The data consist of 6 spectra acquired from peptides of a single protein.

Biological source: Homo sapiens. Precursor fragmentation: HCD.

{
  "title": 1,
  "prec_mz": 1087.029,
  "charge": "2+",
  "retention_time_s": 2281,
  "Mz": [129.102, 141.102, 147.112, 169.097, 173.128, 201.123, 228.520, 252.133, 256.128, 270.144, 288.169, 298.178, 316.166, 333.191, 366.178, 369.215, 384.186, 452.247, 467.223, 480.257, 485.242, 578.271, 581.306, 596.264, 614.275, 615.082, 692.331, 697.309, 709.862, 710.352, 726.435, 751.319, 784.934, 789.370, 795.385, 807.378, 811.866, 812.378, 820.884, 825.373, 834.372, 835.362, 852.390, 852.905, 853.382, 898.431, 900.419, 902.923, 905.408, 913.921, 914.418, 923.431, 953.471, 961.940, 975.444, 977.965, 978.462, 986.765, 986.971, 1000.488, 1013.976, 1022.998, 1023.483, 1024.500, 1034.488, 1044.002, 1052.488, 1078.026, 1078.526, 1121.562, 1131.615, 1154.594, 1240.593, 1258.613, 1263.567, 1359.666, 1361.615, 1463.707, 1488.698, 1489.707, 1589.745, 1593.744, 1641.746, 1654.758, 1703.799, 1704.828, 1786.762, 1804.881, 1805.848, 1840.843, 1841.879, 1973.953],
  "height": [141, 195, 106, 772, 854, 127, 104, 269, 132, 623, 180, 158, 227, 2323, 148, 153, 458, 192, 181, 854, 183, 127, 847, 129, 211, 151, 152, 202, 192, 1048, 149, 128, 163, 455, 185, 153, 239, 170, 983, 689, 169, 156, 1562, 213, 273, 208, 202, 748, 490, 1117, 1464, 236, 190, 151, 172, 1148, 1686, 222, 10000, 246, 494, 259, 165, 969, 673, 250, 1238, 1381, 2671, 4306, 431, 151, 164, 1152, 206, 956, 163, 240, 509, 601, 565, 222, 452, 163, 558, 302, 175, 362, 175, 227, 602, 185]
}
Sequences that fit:
1. SLPATNTETHPAKDETFWK (near certain)
Peak labels: 129.102 (y1-H2O); 141.102 (int(PA-CO)); 147.112 (y1); 169.097 (int(PA)); 173.128 (a2); 201.123 (b2); 252.133 (int(PAT-H2O)); 270.144 (int(PAT)); 298.178 (b3); 316.166 (y2-NH3); 333.191 (y2); 369.215 (b4); 384.186 (int(PATN)); 452.247 (b5-H2O); 480.257 (y3); 581.306 (y4); 614.275 (int(PATNTE)); 692.331 (y5-H2O); 710.352 (y5); 795.385 (y13++); 807.378 (y6-H2O); 825.373 (y6); 852.390 (y14++); 902.923 (y15++); 953.471 (y7); 977.965 (y17-H2O++); 978.462 (y17-NH3++); 986.971 (y17++); 1013.976 (b18++); 1024.500 (y8); 1034.488 (b10-H2O); 1052.488 (b10); 1078.026 (precursor-H2O++); 1078.526 (precursor-NH3++); 1121.562 (y9); 1240.593 (y10-H2O); 1258.613 (y10); 1359.666 (y11); 1463.707 (b14); 1488.698 (y12); 1489.707 (y12 M+1); 1589.745 (y13); 1703.799 (y14); 1840.843 (b17)

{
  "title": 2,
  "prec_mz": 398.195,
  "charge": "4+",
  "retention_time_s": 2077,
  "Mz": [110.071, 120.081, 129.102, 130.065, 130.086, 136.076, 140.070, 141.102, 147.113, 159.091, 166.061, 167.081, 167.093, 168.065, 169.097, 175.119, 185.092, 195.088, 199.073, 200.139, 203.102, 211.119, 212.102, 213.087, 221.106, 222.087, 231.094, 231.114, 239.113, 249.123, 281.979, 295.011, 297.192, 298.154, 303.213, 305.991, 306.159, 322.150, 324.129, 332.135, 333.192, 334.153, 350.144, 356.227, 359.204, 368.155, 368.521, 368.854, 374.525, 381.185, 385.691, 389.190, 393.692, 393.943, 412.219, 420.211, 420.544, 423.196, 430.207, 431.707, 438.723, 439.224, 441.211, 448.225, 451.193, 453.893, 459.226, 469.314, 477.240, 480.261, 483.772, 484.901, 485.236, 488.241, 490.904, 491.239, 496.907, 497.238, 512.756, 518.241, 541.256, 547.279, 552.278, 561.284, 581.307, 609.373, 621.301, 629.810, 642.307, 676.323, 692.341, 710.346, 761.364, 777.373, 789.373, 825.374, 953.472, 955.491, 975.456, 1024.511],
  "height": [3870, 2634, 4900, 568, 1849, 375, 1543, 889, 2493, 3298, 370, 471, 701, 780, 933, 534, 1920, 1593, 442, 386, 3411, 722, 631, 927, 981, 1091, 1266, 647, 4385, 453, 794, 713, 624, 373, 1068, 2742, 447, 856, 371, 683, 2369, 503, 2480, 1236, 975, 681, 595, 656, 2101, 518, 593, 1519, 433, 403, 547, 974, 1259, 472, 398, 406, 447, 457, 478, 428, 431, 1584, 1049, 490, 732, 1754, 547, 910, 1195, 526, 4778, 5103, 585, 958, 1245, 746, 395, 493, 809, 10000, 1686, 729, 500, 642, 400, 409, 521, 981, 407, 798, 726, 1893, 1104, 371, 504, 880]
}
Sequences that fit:
1. TETHPAKDETFWK (near certain)
Peak labels: 110.071 (Imm-H); 120.081 (Imm-F); 129.102 (y1-H2O); 130.086 (y1-NH3); 141.102 (int(PA-CO)); 147.113 (y1); 159.091 (Imm-W); 169.097 (int(PA)); 200.139 (int(AK)); 203.102 (a2); 211.119 (int(TH-CO)); 213.087 (b2-H2O); 231.094 (b2); 231.114 (int(TF-H2O)); 239.113 (int(TH)); 249.123 (int(TF)); 297.192 (int(PAK)); 306.159 (int(FW-CO)); 333.192 (y2); 334.153 (int(FW)); 350.144 (int(ETH-H2O)); 368.155 (int(ETH)); 374.525 (y9+++); 393.692 (precursor-H2O++++); 393.943 (precursor-NH3++++); 412.219 (int(PAKD)); 420.211 (y10+++); 420.544 (y10+++ M+1); 431.707 (b8-H2O++); 451.193 (b4-H2O); 453.893 (y11+++); 477.240 (y7++); 480.261 (y3); 496.907 (y12+++); 497.238 (y12+++ M+1); 512.756 (y8++); 552.278 (y9-H2O++); 561.284 (y9++); 581.307 (y4); 621.301 (y10-NH3++); 629.810 (y10++); 642.307 (int(PAKDET)); 692.341 (y5-H2O); 710.346 (y5); 825.374 (y6); 953.472 (y7); 1024.511 (y8)

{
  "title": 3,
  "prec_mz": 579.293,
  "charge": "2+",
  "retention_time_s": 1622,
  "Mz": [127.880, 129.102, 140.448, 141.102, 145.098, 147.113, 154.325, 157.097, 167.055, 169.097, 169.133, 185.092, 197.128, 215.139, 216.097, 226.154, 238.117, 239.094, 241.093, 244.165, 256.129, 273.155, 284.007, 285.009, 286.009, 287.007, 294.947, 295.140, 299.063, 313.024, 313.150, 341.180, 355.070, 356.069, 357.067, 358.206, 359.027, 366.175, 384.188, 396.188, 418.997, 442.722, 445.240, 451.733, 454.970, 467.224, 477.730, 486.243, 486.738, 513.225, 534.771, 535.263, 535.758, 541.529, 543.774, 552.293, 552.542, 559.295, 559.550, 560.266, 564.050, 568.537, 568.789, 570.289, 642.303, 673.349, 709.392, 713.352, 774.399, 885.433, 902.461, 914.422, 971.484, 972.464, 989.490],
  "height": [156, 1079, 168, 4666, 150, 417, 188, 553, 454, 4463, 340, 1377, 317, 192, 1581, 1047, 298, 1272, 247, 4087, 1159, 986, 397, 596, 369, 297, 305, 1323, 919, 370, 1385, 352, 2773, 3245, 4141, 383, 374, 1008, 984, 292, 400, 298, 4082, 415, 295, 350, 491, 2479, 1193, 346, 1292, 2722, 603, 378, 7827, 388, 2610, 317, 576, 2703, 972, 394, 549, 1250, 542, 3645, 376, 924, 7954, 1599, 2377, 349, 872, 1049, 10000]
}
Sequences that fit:
1. APSQTLDSNPK (near certain)
Peak labels: 129.102 (y1-H2O); 141.102 (a2); 147.113 (y1); 157.097 (int(PS-CO)); 169.097 (b2); 185.092 (int(PS)); 197.128 (int(TL-H2O)); 215.139 (int(TL)); 216.097 (int(SQ)); 226.154 (y2-H2O); 238.117 (b3-H2O); 244.165 (y2); 256.129 (b3); 295.140 (int(PSQ-H2O)); 313.150 (int(PSQ)); 341.180 (y3-NH3); 358.206 (y3); 366.175 (b4-H2O); 384.188 (b4); 442.722 (y8-H2O++); 445.240 (y4); 451.733 (y8++); 467.224 (b5-H2O); 486.243 (y9-H2O++); 486.738 (y9-NH3++); 534.771 (y10-H2O++); 535.263 (y10-NH3++); 543.774 (y10++); 560.266 (y5); 570.289 (precursor-H2O++); 673.349 (y6); 713.352 (b7); 774.399 (y7); 885.433 (y8-NH3); 902.461 (y8); 914.422 (b9); 971.484 (y9-H2O); 972.464 (y9-NH3); 989.490 (y9)

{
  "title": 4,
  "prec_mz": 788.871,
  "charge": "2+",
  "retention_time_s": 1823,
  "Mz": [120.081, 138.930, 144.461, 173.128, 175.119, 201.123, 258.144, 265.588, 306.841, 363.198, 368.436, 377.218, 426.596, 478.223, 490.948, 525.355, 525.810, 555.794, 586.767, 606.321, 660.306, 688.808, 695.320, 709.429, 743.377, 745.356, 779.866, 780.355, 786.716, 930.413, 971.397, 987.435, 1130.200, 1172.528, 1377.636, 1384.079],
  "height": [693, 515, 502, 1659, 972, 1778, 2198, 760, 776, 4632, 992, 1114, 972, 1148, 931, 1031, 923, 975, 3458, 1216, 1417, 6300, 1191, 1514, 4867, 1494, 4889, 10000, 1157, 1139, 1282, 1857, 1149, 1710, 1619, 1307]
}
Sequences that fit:
1. SLGFGQEDHKDTSR (near certain)
Peak labels: 120.081 (Imm-F); 173.128 (a2); 175.119 (y1); 201.123 (b2); 258.144 (b3); 363.198 (y3); 478.223 (y4); 586.767 (y10++); 606.321 (y5); 660.306 (y11++); 688.808 (y12++); 743.377 (y6); 745.356 (y13++); 779.866 (precursor-H2O++); 780.355 (precursor-NH3++); 987.435 (y8); 1172.528 (y10)

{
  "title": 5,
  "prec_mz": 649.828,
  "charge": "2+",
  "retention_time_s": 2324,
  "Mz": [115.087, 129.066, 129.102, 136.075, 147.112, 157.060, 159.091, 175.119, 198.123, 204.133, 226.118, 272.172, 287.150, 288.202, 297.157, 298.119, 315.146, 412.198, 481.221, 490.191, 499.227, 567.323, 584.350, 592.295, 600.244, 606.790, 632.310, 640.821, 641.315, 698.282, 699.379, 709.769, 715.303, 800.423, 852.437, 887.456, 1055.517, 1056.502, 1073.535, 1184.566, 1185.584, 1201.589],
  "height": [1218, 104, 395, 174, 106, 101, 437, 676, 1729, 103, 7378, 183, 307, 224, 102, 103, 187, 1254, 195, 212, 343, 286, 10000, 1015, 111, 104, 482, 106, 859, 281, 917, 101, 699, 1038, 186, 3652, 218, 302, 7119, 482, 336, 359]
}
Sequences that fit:
1. PQWSTDPAQIR (near certain)
Peak labels: 159.091 (Imm-W); 175.119 (y1); 198.123 (a2); 226.118 (b2); 287.150 (int(QW-CO)); 288.202 (y2); 297.157 (int(PAQ)); 315.146 (int(QW)); 412.198 (b3); 481.221 (b4-H2O); 490.191 (int(WSTD)); 499.227 (b4); 567.323 (y5-NH3); 584.350 (y5); 592.295 (y10-H2O++); 640.821 (precursor-H2O++); 641.315 (precursor-NH3++); 698.282 (b6-NH3); 699.379 (y6); 715.303 (b6); 800.423 (y7); 887.456 (y8); 1055.517 (y9-H2O); 1056.502 (y9-NH3); 1073.535 (y9); 1184.566 (y10-NH3); 1201.589 (y10)

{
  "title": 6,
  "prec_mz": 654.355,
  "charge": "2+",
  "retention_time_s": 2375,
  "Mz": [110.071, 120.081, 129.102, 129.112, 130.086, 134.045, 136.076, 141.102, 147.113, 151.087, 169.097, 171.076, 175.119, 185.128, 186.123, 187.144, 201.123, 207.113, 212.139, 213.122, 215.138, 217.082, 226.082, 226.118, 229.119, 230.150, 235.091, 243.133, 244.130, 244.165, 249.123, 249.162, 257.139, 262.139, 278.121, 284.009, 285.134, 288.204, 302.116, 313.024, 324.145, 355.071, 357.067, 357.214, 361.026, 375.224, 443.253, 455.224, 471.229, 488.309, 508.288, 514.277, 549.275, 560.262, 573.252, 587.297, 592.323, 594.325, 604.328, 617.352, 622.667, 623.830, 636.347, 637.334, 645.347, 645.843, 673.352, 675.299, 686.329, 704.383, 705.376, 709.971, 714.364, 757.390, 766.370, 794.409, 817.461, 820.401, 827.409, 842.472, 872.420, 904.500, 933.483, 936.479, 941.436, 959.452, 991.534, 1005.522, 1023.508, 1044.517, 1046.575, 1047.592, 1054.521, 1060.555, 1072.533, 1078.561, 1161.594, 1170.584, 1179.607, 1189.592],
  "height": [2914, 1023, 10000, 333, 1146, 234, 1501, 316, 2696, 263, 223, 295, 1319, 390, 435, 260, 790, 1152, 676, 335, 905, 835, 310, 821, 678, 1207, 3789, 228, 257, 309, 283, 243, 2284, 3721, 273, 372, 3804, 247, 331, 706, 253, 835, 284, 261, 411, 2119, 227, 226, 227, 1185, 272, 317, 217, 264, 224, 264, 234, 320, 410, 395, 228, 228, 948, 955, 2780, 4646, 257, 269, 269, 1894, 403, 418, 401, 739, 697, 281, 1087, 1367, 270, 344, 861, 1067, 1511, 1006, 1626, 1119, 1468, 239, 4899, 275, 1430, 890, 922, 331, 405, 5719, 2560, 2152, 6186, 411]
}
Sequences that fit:
1. KTSSSISEILDK (near certain)
Peak labels: 129.102 (y1-H2O); 130.086 (y1-NH3); 147.113 (y1); 201.123 (int(SI)); 212.139 (b2-H2O); 213.122 (b2-NH3); 215.138 (int(EI-CO)); 217.082 (int(SE)); 229.119 (int(LD)); 230.150 (b2); 243.133 (int(EI)); 244.130 (y2-H2O); 262.139 (y2); 357.214 (y3-H2O); 375.224 (y3); 443.253 (int(ISEI)); 488.309 (y4); 587.297 (b6-NH3); 604.328 (b6); 617.352 (y5); 645.347 (precursor-H2O++); 645.843 (precursor-NH3++); 673.352 (b7-H2O); 704.383 (y6); 817.461 (y7); 820.401 (b8); 904.500 (y8); 933.483 (b9); 991.534 (y9); 1046.575 (b10); 1060.555 (y10-H2O); 1078.561 (y10); 1161.594 (b11); 1179.607 (y11)

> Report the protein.
Protein TESPA1 (TESPA1, A2RU30).

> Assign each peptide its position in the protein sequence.
KTSSSISEILDK (145-156), SLGFGQEDHKDTSR (167-180), APSQTLDSNPK (377-387), PQWSTDPAQIR (400-410), SLPATNTETHPAKDETFWK (415-433), TETHPAKDETFWK (421-433).

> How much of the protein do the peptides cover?
Together they cover 67 out of 521 residues (13%).